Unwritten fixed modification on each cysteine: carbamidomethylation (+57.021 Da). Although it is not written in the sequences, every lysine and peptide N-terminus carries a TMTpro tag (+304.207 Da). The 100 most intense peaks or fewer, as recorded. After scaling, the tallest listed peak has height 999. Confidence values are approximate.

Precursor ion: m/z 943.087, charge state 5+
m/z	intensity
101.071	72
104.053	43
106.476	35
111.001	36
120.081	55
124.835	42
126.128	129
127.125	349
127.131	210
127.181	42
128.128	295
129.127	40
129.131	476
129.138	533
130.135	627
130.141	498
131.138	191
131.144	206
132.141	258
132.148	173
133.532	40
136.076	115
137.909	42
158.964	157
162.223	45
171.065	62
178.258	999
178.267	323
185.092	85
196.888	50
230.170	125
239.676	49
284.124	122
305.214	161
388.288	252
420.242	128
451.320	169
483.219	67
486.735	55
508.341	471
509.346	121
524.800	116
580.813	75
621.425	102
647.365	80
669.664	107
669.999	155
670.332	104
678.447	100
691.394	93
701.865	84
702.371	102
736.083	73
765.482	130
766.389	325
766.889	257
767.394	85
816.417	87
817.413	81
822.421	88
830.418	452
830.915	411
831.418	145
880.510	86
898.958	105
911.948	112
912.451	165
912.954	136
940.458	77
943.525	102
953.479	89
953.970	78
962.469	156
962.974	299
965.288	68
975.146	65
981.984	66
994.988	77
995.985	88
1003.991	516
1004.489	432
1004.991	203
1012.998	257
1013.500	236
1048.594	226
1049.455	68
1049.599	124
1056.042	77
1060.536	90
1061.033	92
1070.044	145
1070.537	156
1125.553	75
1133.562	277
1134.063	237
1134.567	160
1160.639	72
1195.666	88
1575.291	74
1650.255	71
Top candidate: DLNLERDNQEQYTTIQIANMMEEKFPADSGLGK
Estimated confidence: 99%
Mods: only the fixed ones
Formula: C185[13C]21H331N47[15N]6O67S2
Calculated mass: 4710.4091 Da
Share of listed intensity explained: 72%
Bond coverage: 18 of 32
Stretches of unproven order: L2-N3, L4-D7, N8-Q9, I15-Q16, I17-K24, P26-A27
Fragment annotation:
* 130.14 = reporter ion
* 129.14 = reporter ion
* 1003.99 = b14-H2O++
* 130.14 = reporter ion
* 129.13 = reporter ion
* 508.34 = y2
* 830.42 = b11++
* 1004.49 = b14-H2O++ iso1
* 830.92 = b11++ iso1
* 127.13 = reporter ion
* 766.39 = b10++
* 962.97 = b13++ iso1
* 128.13 = reporter ion
* 1133.56 = b16++
* 132.14 = reporter ion
* 1013.00 = b14++
* 766.89 = b10++ iso1
* 1134.06 = b16++ iso1
* 1013.50 = b14++ iso1
* 1048.59 = y8
* 127.13 = reporter ion
* 131.14 = reporter ion
* 1004.99 = b14-H2O++ iso2
* 131.14 = reporter ion
* 132.15 = reporter ion
* 451.32 = y1
* 912.45 = b12++ iso1
* 305.21 = whole tag
* 1134.57 = b16++ iso2
* 962.47 = b13++
* 831.42 = b11++ iso2
* 912.95 = b12++ iso2
* 765.48 = y5
* 126.13 = reporter ion
* 420.24 = b1
* 1049.60 = y8 iso1
* 284.12 = int(PAD)
* 509.35 = y2 iso1
* 524.80 = y8++
* 136.08 = immonium Y
* 911.95 = b12++
* 702.37 = b9++ iso1
* 621.43 = y3
* 678.45 = y4
* 691.39 = int(EEK)
* 1061.03 = b15-H2O++ iso1
* 1060.54 = b15-H2O++
* 953.48 = b13-H2O++
* 1195.67 = y9
* 880.51 = y6
* 767.39 = b10++ iso2
* 701.87 = b9++
* 647.37 = b3
* 580.81 = b7++
* 101.07 = immonium Q
* 120.08 = immonium F
* 104.05 = immonium M
* 129.13 = reporter ion

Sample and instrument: Species: Mus musculus. Experimental condition: material: heart. Cleavage enzyme: trypsin. Fragmentation by HCD; spectra measured on Orbitrap Fusion Lumos.